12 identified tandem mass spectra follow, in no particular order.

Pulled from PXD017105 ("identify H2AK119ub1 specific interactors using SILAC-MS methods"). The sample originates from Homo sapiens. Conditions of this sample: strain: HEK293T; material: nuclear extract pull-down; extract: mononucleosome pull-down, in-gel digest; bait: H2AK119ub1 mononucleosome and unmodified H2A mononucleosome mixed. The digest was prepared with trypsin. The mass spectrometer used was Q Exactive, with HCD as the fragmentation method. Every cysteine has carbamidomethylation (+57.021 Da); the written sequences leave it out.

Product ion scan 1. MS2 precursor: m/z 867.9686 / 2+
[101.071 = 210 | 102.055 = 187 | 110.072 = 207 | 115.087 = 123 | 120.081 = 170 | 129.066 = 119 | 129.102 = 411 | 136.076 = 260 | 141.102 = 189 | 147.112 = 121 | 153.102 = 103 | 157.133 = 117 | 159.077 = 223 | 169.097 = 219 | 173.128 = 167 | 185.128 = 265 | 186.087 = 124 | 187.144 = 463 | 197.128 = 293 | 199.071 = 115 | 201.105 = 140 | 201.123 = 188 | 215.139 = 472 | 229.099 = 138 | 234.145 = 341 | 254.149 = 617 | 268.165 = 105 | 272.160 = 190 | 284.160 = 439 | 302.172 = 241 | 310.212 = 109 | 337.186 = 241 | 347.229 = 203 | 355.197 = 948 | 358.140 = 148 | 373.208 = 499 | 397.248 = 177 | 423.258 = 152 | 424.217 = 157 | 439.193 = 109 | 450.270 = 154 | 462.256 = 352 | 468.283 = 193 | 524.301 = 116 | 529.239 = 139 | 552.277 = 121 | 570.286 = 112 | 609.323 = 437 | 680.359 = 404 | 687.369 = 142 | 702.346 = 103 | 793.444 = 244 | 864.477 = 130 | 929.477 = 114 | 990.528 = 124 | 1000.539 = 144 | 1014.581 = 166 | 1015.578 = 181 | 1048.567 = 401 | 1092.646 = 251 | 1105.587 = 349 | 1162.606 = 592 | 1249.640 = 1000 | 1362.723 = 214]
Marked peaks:
147.112: y1+ +K
234.145: y2+ +S
347.229: y3+ +L
462.256: y4+ +D
609.323: y5+ +F
680.359: y6+ +A
793.444: y7+ +L
864.477: y8+ +A
1048.567: y10+ +PS
1105.587: y11+ +G
1162.606: y12+ +G
1249.640: y13+ +S
1362.723: y14+ +L
159.077: b2+ +AS
272.160: b3+ +L
373.208: b4+ +T
687.369: b8+
129.102: y1-H2O+
254.149: b3-H2O+
355.197: b4-H2O+
468.283: b5-H2O+
157.133: int. AL-CO
173.128: int. SL-CO
185.128: int. AL
187.144: int. LT-CO
197.128: int. LT-H2O
201.123: int. SL
215.139: int. LT
284.160: int. SLT-H2O
302.172: int. SLT
120.081: imm. F
Top candidate: ASLTLSGGPSALAFDLSK
Confidence: secure, 99%
Molecular formula: C77H127N19O26 | Precursor mass error: +1.5 ppm | Explained intensity: 68% | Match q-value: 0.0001 | Neutral mass: 1733.923 Da

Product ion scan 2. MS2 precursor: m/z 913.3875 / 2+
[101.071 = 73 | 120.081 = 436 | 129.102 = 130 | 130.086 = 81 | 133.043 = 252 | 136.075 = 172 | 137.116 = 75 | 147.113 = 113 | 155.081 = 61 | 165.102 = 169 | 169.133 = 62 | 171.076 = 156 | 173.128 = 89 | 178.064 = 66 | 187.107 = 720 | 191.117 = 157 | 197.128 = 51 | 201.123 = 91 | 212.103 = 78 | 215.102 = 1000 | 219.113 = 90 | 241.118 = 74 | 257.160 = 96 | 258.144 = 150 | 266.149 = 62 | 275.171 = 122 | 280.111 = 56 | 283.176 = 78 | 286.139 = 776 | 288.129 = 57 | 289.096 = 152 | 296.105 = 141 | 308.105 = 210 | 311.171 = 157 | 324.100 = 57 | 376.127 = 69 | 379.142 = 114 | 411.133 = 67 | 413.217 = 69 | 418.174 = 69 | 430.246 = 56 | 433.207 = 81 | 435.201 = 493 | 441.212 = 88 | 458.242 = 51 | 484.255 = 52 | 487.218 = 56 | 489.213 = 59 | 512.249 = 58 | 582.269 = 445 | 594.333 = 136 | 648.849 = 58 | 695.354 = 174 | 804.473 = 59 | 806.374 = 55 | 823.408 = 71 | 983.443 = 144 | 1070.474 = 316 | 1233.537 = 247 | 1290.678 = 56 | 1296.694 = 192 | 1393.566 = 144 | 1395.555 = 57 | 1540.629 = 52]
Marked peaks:
147.113: y1+ +K
275.171: y2+ +Q
435.201: y3+ +C
582.269: y4+ +F
695.354: y5+ +L
823.408: y6+ +Q
983.443: y7+ +C
1070.474: y8+ +S
1233.537: y9+ +Y
1393.566: y10+ +C
1540.629: y11+ +F
215.102: b2+ +DV
286.139: b3+ +A
433.207: b4+ +F
129.102: y1-H2O+
130.086: y1-NH3+
257.160: y2-H2O+
418.174: y3-NH3+
187.107: a2+
258.144: a3+
191.117: int. AF-CO
219.113: int. AF
280.111: int. FC-CO
289.096: int. CQ
296.105: int. CY-CO
308.105: int. FC
324.100: int. CY
376.127: int. SCQ
379.142: int. AFC
411.133: int. CYS
489.213: int. SCQL
101.071: imm. Q
120.081: imm. F
133.043: imm. C(cam)
136.075: imm. Y
Top candidate: DVAFCYSCQLFCQK
Confidence: secure, 99%
Molecular formula: C79H116N20O24S3 | Precursor mass error: -1.6 ppm | Explained intensity: 76% | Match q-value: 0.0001 | Neutral mass: 1824.760 Da

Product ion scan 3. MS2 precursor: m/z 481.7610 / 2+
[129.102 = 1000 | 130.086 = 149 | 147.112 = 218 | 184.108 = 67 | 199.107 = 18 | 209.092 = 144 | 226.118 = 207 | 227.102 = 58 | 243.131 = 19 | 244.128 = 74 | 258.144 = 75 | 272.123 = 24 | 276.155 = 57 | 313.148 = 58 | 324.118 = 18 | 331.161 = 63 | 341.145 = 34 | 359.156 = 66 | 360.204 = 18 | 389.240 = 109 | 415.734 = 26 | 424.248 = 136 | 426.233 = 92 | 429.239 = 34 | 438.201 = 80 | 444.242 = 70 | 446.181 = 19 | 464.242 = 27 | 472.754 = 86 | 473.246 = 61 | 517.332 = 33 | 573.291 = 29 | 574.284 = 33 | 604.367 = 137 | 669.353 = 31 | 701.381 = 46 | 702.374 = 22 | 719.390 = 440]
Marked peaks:
147.112: y1+ +K
276.155: y2+ +E
389.240: y3+ +L
517.332: y4+ +K
604.367: y5+ +S
719.390: y6+ +D
360.204: y6++
424.248: y7++ +K
244.128: b2+ +DK
359.156: b3+ +D
446.181: b4+ +S
574.284: b5+ +K
129.102: y1-H2O+
130.086: y1-NH3+
258.144: y2-H2O+
701.381: y6-H2O+
702.374: y6-NH3+
415.734: y7-NH3++
226.118: b2-H2O+
227.102: b2-NH3+
341.145: b3-H2O+
669.353: b6-H2O+
331.161: a3+
472.754: precursor-H2O++
473.246: precursor-NH3++
444.242: int. DSKL
Top candidate: DKDSKLEK
Confidence: secure, 99%
Molecular formula: C40H71N11O16 | Precursor mass error: -0.6 ppm | Explained intensity: 84% | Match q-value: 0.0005 | Neutral mass: 961.507 Da

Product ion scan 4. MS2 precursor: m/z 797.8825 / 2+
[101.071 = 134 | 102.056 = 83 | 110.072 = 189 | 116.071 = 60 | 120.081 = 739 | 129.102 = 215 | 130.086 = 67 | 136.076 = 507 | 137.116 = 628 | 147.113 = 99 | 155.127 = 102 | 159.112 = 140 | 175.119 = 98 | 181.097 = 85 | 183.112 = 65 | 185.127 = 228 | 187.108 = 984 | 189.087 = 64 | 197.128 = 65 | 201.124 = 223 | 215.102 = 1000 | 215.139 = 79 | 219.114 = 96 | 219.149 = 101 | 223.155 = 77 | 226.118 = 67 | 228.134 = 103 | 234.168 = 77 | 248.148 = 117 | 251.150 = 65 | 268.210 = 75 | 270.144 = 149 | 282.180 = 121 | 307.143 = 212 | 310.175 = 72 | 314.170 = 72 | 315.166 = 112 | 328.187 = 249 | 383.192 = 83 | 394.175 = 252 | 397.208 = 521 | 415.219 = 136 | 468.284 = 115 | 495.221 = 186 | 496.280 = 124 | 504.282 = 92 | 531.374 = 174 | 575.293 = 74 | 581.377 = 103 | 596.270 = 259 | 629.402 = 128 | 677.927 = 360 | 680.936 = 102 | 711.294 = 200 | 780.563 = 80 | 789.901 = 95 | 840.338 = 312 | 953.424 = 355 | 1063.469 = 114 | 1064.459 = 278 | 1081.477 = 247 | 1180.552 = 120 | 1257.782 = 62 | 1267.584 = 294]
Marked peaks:
147.113: y1+ +K
307.143: y2+ +C
394.175: y3+ +S
495.221: y4+ +T
596.270: y5+ +T
711.294: y6+ +D
840.338: y7+ +E
953.424: y8+ +L
1081.477: y9+ +Q
1180.552: y10+ +V
1267.584: y11+ +S
215.102: b2+ +DV
328.187: b3+ +I
415.219: b4+ +S
129.102: y1-H2O+
130.086: y1-NH3+
1063.469: y9-H2O+
1064.459: y9-NH3+
310.175: b3-H2O+
397.208: b4-H2O+
496.280: b5-H2O+
187.108: a2+
183.112: int. IS-H2O
189.087: int. TS
201.124: int. IS
228.134: int. VQ
315.166: int. SVQ
101.071: imm. Q
102.056: imm. E
Top candidate: DVISVQLEDTTSCK
Confidence: secure, 99%
Molecular formula: C65H111N17O27S | Precursor mass error: -3.2 ppm | Explained intensity: 57% | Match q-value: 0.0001 | Neutral mass: 1593.750 Da

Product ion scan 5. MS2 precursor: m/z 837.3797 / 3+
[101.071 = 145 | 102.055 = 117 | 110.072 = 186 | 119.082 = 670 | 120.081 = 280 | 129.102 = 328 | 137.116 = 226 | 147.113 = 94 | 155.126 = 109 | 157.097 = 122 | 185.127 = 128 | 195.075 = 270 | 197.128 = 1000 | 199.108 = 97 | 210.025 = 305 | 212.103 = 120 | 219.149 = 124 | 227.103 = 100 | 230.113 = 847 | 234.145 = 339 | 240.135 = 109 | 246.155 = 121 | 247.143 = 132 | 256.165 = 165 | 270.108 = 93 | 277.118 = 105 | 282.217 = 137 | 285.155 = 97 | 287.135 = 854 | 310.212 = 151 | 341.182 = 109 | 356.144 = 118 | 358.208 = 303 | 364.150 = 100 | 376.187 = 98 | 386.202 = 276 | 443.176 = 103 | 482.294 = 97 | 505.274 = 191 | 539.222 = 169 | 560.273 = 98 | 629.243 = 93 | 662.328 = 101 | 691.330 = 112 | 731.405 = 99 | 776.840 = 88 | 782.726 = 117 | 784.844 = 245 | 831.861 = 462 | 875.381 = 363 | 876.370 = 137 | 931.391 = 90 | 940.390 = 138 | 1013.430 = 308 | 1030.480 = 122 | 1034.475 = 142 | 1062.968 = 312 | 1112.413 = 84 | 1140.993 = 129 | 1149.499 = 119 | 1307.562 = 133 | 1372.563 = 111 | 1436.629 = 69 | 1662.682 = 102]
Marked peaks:
147.113: y1+ +K
234.145: y2+ +S
505.274: y4+ +RD
691.330: y6+ +AD
1034.475: y9+ +QSQ
1149.499: y10+ +D
1307.562: y12+ +SA
1436.629: y13+ +E
831.861: y15++ +PE
875.381: y16++ +S
1013.430: y18++ +FE
1062.968: y19++ +V
1140.993: y21++ +GV
230.113: b2+ +TQ
287.135: b3+ +G
386.202: b4+ +V
129.102: y1-H2O+
931.391: y17-NH3++
212.103: b2-H2O+
270.108: b3-NH3+
358.208: a4+
157.097: int. GV
199.108: int. PE-CO
219.149: int. VF-CO
227.103: int. PE
247.143: int. VF
256.165: int. GVV
277.118: int. FE
285.155: int. QGV
356.144: int. PEE
364.150: int. FES
376.187: int. VFE
443.176: int. ESPE
629.243: int. PEESAD
101.071: imm. Q
102.055: imm. E
120.081: imm. F
Top candidate: TQGVVFESPEESADQSQADRDSK
Confidence: secure, 99%
Molecular formula: C102H160N30O44 | Precursor mass error: -1.3 ppm | Explained intensity: 59% | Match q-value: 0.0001 | Neutral mass: 2509.117 Da

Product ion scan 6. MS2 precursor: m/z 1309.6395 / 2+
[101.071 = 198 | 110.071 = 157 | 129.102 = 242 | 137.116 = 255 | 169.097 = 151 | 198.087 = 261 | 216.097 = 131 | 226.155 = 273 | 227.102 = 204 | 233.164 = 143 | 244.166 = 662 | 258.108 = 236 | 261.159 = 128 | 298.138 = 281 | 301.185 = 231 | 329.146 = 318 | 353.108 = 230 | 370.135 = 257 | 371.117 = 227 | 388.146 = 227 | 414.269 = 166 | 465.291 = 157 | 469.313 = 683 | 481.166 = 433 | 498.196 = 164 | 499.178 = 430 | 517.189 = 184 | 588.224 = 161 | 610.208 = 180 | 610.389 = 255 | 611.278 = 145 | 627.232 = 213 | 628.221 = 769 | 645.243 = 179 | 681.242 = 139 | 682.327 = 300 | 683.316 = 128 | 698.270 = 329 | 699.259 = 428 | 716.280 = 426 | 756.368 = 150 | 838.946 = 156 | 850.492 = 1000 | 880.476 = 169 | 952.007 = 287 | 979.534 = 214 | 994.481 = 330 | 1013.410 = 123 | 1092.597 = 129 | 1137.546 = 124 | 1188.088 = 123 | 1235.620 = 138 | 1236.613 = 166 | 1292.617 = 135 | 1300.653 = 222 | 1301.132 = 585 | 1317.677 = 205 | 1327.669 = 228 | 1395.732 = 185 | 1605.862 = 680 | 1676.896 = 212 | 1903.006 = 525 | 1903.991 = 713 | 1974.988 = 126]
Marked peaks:
244.166: y2+ +PK
469.313: y4+ +PK
850.492: y7+ +PFH
979.534: y8+ +E
1395.732: y12+
1605.862: y14+ +PL
1676.896: y15+ +A
838.946: y15++
1903.006: y17+ +PE
952.007: y17++
1188.088: y22++
388.146: b4+
645.243: b6+ +QE
716.280: b7+ +A
1013.410: b10+ +PEA
129.102: y1-H2O+
226.155: y2-H2O+
1236.613: y23-H2O++
370.135: b4-H2O+
371.117: b4-NH3+
498.196: b5-H2O+
499.178: b5-NH3+
627.232: b6-H2O+
628.221: b6-NH3+
698.270: b7-H2O+
699.259: b7-NH3+
101.071: a1+
216.097: a2+
1300.653: precursor-H2O++
1301.132: precursor-NH3++
169.097: int. AP
227.102: int. PE
258.108: int. QE
298.138: int. EAP
329.146: int. QEA
110.071: imm. H
Top candidate: QDGSQEAPEAPLSSELEPFHPKPK
Confidence: probable, 90%
Molecular formula: C115H176N30O40 | Precursor mass error: -0.6 ppm | Explained intensity: 66% | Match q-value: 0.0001 | Neutral mass: 2617.264 Da

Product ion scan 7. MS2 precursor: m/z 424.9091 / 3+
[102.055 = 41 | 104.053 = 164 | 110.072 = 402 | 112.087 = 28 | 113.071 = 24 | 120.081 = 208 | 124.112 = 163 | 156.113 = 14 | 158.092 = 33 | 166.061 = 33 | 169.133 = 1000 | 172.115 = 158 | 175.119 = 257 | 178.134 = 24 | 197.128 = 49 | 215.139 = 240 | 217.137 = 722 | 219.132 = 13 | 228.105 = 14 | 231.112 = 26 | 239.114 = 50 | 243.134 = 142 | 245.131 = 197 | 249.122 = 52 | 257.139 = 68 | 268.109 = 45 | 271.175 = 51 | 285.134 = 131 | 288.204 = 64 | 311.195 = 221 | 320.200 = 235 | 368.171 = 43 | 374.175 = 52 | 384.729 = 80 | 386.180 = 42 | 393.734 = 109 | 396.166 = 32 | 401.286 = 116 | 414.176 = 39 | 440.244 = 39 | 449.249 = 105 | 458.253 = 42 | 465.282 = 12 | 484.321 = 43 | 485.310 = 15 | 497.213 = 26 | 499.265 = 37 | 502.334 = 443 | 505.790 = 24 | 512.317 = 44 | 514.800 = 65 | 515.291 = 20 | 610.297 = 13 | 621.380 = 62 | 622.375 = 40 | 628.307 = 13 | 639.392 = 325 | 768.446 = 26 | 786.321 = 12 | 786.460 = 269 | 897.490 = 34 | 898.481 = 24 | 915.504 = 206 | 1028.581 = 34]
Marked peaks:
175.119: y1+ +R
288.204: y2+ +L
401.286: y3+ +L
502.334: y4+ +T
639.392: y5+ +H
320.200: y5++
786.460: y6+ +F
393.734: y6++
915.504: y7+ +E
458.253: y7++
1028.581: y8+ +L
514.800: y8++
245.131: b2+ +LM
158.092: y1-NH3+
271.175: y2-NH3+
484.321: y4-H2O+
485.310: y4-NH3+
621.380: y5-H2O+
311.195: y5-H2O++
768.446: y6-H2O+
384.729: y6-H2O++
897.490: y7-H2O+
898.481: y7-NH3+
449.249: y7-H2O++
505.790: y8-H2O++
217.137: a2+
197.128: int. TL-H2O
215.139: int. TL
239.114: int. HT
243.134: int. LE
257.139: int. FH-CO
285.134: int. FH
368.171: int. FHT-H2O
374.175: int. MLE
386.180: int. FHT
396.166: int. EFH-H2O
414.176: int. EFH
465.282: int. HTLL
499.265: int. FHTL
102.055: imm. E
104.053: imm. M
110.072: imm. H
112.087: imm. R-NH3
120.081: imm. F
Top candidate: LMLEFHTLLR
Confidence: secure, 99%
Molecular formula: C59H97N15O14S | Precursor mass error: -0.4 ppm | Explained intensity: 76% | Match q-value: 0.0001 | Neutral mass: 1271.705 Da

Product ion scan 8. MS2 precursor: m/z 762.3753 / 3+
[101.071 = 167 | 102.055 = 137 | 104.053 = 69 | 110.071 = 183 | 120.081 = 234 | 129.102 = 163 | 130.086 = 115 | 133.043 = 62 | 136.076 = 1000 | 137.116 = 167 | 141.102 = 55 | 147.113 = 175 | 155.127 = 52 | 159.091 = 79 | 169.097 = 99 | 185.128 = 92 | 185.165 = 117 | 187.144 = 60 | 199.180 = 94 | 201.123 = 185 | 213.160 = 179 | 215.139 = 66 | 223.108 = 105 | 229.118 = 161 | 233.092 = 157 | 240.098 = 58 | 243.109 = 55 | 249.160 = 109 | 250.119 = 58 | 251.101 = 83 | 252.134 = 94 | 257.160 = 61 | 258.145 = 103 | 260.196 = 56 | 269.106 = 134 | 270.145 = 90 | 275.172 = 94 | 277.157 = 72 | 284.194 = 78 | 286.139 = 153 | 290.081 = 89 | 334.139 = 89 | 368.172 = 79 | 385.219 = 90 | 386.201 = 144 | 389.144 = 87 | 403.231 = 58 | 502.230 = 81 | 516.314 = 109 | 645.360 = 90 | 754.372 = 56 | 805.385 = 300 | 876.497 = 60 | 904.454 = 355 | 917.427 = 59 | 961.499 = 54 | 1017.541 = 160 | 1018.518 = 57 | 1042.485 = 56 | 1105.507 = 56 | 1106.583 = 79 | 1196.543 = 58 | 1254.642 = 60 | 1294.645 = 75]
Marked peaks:
147.113: y1+ +K
275.172: y2+ +Q
403.231: y3+ +Q
516.314: y4+ +L
645.360: y5+ +E
805.385: y6+ +C
904.454: y7+ +V
1017.541: y8+ +I
1294.645: y10+ +NY
251.101: b2+ +YS
1105.507: b10+
129.102: y1-H2O+
130.086: y1-NH3+
257.160: y2-H2O+
258.145: y2-NH3+
385.219: y3-H2O+
386.201: y3-NH3+
233.092: b2-H2O+
334.139: b3-H2O+
502.230: b5-H2O+
223.108: a2+
141.102: int. PA-CO
169.097: int. PA
185.165: int. IV-CO
187.144: int. TL-CO
213.160: int. IV
215.139: int. TL
243.109: int. QN
249.160: int. YI-CO
252.134: int. TPA-H2O
270.145: int. TPA
277.157: int. YI
286.139: int. STP
290.081: int. CE
101.071: imm. Q
102.055: imm. E
133.043: imm. C(cam)
136.076: imm. Y
Top candidate: YSTPATLEQNYIVCELQQK
Confidence: secure, 99%
Molecular formula: C100H157N25O34S | Precursor mass error: -0.2 ppm | Explained intensity: 69% | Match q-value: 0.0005 | Neutral mass: 2284.104 Da

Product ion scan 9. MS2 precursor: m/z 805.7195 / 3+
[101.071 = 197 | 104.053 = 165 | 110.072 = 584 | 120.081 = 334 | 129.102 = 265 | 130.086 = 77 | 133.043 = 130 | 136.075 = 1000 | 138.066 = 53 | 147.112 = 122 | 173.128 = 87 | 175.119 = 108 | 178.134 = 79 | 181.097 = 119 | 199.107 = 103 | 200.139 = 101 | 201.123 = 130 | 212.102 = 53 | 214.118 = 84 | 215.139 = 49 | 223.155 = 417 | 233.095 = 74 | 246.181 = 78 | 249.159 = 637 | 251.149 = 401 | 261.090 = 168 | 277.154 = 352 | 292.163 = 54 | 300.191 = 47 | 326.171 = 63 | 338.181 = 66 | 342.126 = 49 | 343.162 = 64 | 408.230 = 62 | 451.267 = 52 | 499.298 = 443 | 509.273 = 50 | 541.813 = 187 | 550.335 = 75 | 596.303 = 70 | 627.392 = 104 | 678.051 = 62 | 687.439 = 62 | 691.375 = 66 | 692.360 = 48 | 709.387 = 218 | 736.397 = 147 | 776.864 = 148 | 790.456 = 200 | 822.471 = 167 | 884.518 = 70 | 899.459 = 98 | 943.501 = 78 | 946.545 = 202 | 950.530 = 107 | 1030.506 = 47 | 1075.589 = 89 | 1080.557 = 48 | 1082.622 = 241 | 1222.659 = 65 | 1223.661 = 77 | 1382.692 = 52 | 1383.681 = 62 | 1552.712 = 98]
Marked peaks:
147.112: y1+ +K
246.181: y2+ +V
173.128: y3++ +V
943.501: y8+
1080.557: y9+ +H
1552.712: y13+
776.864: y13++
277.154: b2+ +YL
129.102: y1-H2O+
130.086: y1-NH3+
249.159: a2+
326.171: int. LPD
338.181: int. HSL
342.126: int. PDE
343.162: int. EVN
104.053: imm. M
110.072: imm. H
133.043: imm. C(cam)
136.075: imm. Y
Top candidate: YLMEVNLPDEMHSLTCHVVK
Confidence: probable, 90%
Molecular formula: C105H167N27O32S3 | Precursor mass error: -2.7 ppm | Explained intensity: 42% | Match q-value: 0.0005 | Neutral mass: 2414.137 Da

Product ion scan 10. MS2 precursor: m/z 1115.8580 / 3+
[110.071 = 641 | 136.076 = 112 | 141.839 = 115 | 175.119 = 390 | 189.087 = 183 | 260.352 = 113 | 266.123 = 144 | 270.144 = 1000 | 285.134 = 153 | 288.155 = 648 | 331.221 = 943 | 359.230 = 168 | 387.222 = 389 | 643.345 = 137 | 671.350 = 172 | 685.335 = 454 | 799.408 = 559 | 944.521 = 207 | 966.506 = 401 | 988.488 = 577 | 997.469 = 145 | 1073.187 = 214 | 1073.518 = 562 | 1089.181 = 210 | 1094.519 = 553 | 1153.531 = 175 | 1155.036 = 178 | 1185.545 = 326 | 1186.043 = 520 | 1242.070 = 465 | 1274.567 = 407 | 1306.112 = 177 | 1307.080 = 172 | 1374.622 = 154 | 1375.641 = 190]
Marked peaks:
175.119: y1+ +R
331.221: y2+ +R
685.335: y12++
189.087: b2+ +TS
288.155: b3+ +V
387.222: b4+ +V
671.350: b6+ +FH
799.408: b7+ +Q
1274.567: b23++
270.144: b3-H2O+
359.230: a4+
1094.519: precursor-CH4SO+++
266.123: int. HQ
285.134: int. FH
110.071: imm. H
Top candidate: TSVVFHQLGTAM[Oxidation]PM[Oxidation]SVEEGPECQGPVVDRR
Confidence: probable, 90%
Molecular formula: C140H225N41O48S3 | Precursor mass error: -2.0 ppm | Explained intensity: 57% | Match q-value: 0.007 | Neutral mass: 3344.552 Da

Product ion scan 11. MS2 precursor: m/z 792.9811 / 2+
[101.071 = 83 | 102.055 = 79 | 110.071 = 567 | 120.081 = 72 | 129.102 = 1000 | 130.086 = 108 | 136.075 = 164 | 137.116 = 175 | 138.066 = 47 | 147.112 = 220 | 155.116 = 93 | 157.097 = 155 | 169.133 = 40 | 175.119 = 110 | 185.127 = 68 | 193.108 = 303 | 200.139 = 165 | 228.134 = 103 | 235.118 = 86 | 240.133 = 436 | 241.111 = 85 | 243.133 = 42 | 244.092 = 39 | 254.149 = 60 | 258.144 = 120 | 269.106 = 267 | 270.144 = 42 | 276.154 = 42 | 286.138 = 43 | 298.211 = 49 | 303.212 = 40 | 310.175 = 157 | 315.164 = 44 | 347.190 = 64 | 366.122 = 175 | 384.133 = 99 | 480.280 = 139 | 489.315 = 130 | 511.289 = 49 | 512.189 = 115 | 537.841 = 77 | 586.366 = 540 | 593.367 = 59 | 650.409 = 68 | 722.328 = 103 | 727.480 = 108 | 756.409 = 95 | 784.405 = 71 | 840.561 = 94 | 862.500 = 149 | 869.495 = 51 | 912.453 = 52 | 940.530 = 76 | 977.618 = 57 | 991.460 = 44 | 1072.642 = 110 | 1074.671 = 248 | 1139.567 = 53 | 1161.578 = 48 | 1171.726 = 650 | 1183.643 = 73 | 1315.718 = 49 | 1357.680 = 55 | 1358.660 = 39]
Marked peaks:
175.119: y1+ +R
727.480: y7+
840.561: y8+ +L
977.618: y9+ +H
489.315: y9++
1074.671: y10+ +P
537.841: y10++
1171.726: y11+ +P
586.366: y11++
650.409: y12++ +K
157.097: b2+ +GV
286.138: b3+ +E
511.289: b5+ +KP
129.102: a2+
258.144: a3+
185.127: int. LA
235.118: int. PH
298.211: int. ALI
102.055: imm. E
110.071: imm. H
Top candidate: GVEKPPHLAALILAR
Confidence: secure, 99%
Molecular formula: C73H125N21O18 | Precursor mass error: -2.2 ppm | Explained intensity: 49% | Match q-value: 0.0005 | Neutral mass: 1583.948 Da

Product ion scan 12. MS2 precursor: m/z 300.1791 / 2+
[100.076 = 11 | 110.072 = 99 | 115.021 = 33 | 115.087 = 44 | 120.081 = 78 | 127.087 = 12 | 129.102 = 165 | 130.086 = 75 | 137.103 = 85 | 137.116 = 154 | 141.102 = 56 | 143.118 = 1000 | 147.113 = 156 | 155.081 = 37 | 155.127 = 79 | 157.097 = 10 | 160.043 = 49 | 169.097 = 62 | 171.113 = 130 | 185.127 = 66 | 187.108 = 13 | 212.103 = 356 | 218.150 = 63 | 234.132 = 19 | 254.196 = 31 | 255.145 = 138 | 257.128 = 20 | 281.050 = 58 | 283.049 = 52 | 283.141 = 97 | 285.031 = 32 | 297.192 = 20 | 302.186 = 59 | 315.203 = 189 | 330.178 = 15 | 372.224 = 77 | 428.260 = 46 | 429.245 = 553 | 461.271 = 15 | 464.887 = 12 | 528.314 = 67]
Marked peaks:
147.113: y1+ +K
218.150: y2+ +A
315.203: y3+ +P
372.224: y4+ +G
429.245: y5+ +G
528.314: y6+ +V
171.113: b2+ +AV
129.102: y1-H2O+
130.086: y1-NH3+
297.192: y3-H2O+
143.118: a2+
127.087: int. GP-CO
141.102: int. PA-CO
155.081: int. GP
157.097: int. VG
169.097: int. PA
212.103: int. GGP
283.141: int. GGPA
Top candidate: AVGGPAK
Confidence: secure, 99%
Molecular formula: C26H46N8O8 | Precursor mass error: -0.4 ppm | Explained intensity: 72% | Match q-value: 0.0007 | Neutral mass: 598.344 Da